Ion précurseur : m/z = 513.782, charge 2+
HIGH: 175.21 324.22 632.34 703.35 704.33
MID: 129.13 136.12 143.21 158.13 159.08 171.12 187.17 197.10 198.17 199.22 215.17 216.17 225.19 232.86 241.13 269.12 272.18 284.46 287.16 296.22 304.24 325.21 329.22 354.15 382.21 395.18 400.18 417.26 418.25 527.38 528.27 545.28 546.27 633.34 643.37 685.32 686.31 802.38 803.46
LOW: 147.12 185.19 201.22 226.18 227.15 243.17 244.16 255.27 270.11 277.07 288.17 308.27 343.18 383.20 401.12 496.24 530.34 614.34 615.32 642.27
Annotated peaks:
175.21	y1 +R
304.24	y2 +E
417.26	y3 +L
545.28	y4 +Q
632.34	y5 +S
703.35	y6 +A
802.38	y7 +V
225.19	b2 +(-nh3)-QI
324.22	b3 +V
395.18	b4 +A
158.13	y1-NH3
287.16	y2-NH3
400.18	y3-NH3
527.38	y4-H2O
528.27	y4-NH3
614.34	y5-H2O
615.32	y5-NH3
685.32	y6-H2O
197.10	a2
296.22	a3
401.12	y3-NH3 13C
418.25	y3 13C
546.27	y4 13C
633.34	y5 13C
704.33	y6 13C
803.46	y7 13C
Peptide candidates:
- (-nh3)-QIVASQLER (99%)
Formula: C44H75N13O15
Matched intensity: 70%
Observed mass: 1025.549 Da

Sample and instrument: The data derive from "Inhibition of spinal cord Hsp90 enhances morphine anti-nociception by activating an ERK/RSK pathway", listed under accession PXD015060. Sample origin: Mus musculus. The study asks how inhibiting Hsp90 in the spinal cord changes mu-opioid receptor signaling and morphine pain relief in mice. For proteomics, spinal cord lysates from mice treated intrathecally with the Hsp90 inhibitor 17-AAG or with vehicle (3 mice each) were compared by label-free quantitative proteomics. Sample details: material: spinal cord lysate; extract: SDS-PAGE gel slice, in-gel trypsin digest. Data acquired on Orbitrap Fusion Lumos. The fragment scans are low resolution (about ±0.5 m/z).